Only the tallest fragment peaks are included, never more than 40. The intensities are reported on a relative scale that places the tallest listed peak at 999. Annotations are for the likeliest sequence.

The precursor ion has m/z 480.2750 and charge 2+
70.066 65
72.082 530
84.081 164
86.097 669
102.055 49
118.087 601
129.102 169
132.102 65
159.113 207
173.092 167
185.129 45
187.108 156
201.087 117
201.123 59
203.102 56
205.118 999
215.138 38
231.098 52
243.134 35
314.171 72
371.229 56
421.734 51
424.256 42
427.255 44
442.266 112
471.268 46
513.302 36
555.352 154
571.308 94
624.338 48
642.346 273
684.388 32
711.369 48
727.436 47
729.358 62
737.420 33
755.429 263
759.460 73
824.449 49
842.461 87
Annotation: 118.087: y1 +V, 205.118: y2 +S, 759.460: y7, 201.087: b2 +AE, 442.266: b4 +KL, 571.308: b5 +E, 642.346: b6 +A, 755.429: b7 +L, 842.461: b8 +S, 421.734: b8^2+, 187.108: y2-18, 371.229: y4-18, 424.256: b4-18, 624.338: b6-18, 737.420: b7-18, 824.449: b8-18, 173.092: a2, 727.436: a7, 471.268: prec-18^2+, 185.129: int. AL, 201.123: int. LS, 215.138: int. LE-28, 243.134: int. LE, 314.171: int. LEA, 427.255: int. LEAL, 72.082: imm V, 84.081: imm K-17, 86.097: imm L/I, 102.055: imm E
Possible identities:
- AEKLEALSV - 0.99
Modifications: none; Formula: C42H74N10O15; Monoisotopic mass: 958.5335 Da; Precursor error: +2.0 ppm; Share of listed intensity explained: 84%; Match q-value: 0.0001; Protein's organism: Homo sapiens; Order not shown by the fragments: A1-E2, K3-L4

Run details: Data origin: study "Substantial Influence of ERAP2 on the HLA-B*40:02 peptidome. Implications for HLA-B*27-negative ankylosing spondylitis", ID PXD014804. The origin of the sample is Homo sapiens. Conditions of this sample: strain: HMy2.C1R transfected with HLA-B*40:02; material: B lymphoblastoid cells; extract: HLA class I-bound peptides (W6/32 immunoaffinity, acid elution). Sample preparation did not include digestion with a protease. Spectra were recorded on Q Exactive using HCD fragmentation.